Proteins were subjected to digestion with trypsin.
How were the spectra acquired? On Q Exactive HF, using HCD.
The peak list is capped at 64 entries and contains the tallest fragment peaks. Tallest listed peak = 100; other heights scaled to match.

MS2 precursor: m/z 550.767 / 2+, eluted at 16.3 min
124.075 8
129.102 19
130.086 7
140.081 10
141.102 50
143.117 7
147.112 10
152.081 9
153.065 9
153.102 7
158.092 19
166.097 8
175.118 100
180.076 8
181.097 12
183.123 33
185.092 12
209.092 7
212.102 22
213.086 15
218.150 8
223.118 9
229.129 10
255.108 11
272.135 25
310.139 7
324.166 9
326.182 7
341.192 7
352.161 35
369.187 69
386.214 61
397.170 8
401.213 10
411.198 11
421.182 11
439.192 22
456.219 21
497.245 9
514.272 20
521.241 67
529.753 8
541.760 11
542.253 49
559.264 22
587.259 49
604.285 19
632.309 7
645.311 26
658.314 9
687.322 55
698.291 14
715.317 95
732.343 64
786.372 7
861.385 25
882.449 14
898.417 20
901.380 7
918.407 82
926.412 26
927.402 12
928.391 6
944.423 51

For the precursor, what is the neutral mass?
The calculation (m/z − 1.00728) × 2 returns 1099.519 Da.

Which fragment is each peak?
175.12 -> y(1)+, 386.21 -> y(3)+, 514.27 -> y(4)+, 645.31 -> y(5)+, 732.34 -> y(6)+, 861.39 -> y(7)+, 918.41 -> y(8)+, 183.12 -> b(1)+, 369.19 -> b(3)+, 456.22 -> b(4)+, 587.26 -> b(5)+, 715.32 -> b(6)+, 926.41 -> b(8)+, 158.09 -> y(1)-NH3+, 272.14 -> y(2)-NH3+, 497.25 -> y(4)-NH3+, 901.38 -> y(8)-NH3+, 223.12 -> b(2)-NH3+, 352.16 -> b(3)-NH3+, 439.19 -> b(4)-NH3+, 698.29 -> b(6)-NH3+, 341.19 -> a(3)+, 559.26 -> a(5)+, 687.32 -> a(6)+, 898.42 -> a(8)+, 541.76 -> precursor-H2O++, 542.25 -> precursor-NH3++, 212.10 -> internal PN

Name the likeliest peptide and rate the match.
[Delta:H(2)C(2)]-RGESMQPNR
Est. probability: 90%

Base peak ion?
The annotation at m/z 175.118 is y(1)+, which stands for the last residue (R), charge 1+.

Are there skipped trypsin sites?
Yes, 1: after R1.

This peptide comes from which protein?
Eukaryotic translation initiation factor 3 subunit G (EIF3G, O75821), residues 225 to 233.